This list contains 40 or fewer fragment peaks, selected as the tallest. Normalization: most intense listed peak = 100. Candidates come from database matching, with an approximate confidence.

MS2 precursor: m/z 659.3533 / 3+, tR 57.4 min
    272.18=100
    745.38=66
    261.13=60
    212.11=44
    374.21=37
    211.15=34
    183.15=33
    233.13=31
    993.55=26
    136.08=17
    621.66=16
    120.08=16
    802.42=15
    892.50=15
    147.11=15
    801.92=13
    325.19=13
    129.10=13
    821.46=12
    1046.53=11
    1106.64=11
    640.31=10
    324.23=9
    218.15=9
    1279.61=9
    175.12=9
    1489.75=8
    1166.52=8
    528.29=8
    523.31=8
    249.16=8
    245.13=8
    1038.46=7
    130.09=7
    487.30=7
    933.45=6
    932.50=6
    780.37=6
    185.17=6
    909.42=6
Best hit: IPYLPIIQEEHDYFAK
ID confidence: 99%
Modifications: none
Chemical formula: C95H138N20O26
Calculated monoisotopic mass: 1975.0091 Da
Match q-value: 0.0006
Species: Carnobacterium maltaromaticum
Cleavage: one end was not made by the enzyme
Order taken from the database: P5-I6, H11-D12, Y13-F14
Assigned peaks: y1 (147.11), y2 (218.15), y4 (528.29), y6 (780.37), y7 (909.42), y8 (1038.46), y9 (1166.52), y10 (1279.61), y10^2 (640.31), y12 (1489.75), y12^2 (745.38), y13^2 (801.92), y15^3 (621.66), b2 (211.15), b3 (374.21), b4 (487.30), y1-H2O (129.10), y1-NH3 (130.09), a2 (183.15), int. PY-CO (233.13), int. PY (261.13), int. LPI (324.23), imm F (120.08), imm Y (136.08), y13^2 M+1 (802.42)

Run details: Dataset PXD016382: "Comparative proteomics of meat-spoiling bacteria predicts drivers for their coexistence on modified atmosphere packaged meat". Sample details: material: bacterial cells; medium: meat simulation medium; time: exponential growth phase. Proteins were proteolysed with trypsin. Precursors were fragmented using HCD; instrument: Q Exactive HF-X.